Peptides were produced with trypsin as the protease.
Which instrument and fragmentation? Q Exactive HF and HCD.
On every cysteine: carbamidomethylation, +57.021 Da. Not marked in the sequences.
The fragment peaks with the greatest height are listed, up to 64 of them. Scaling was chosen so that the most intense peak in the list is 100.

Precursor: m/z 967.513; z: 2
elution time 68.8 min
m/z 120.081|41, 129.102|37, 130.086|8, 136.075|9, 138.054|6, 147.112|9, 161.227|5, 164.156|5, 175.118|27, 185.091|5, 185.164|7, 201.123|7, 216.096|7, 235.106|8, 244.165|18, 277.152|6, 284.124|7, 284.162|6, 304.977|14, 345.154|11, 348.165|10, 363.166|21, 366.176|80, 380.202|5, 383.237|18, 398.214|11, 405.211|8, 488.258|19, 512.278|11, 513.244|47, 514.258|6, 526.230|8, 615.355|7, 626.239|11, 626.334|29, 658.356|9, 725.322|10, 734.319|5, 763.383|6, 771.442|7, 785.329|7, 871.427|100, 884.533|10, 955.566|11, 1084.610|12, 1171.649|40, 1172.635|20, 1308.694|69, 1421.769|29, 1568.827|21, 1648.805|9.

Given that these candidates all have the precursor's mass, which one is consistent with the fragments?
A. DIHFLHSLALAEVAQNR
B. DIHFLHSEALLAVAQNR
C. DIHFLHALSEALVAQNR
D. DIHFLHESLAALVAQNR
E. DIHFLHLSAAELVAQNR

Selected: B, DIHFLHSEALLAVAQNR.

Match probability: 99%
What each peak is:
  175.118 y1
  488.258 y4
  658.356 y6
  771.442 y7
  884.533 y8
  955.566 y9
  1084.610 y10
  1171.649 y11
  1308.694 y12
  1421.769 y13
  1568.827 y14
  366.176 b3
  513.244 b4
  626.334 b5
  763.383 b6
  348.165 b3-H2O
  201.123 a2
  120.081 immonium F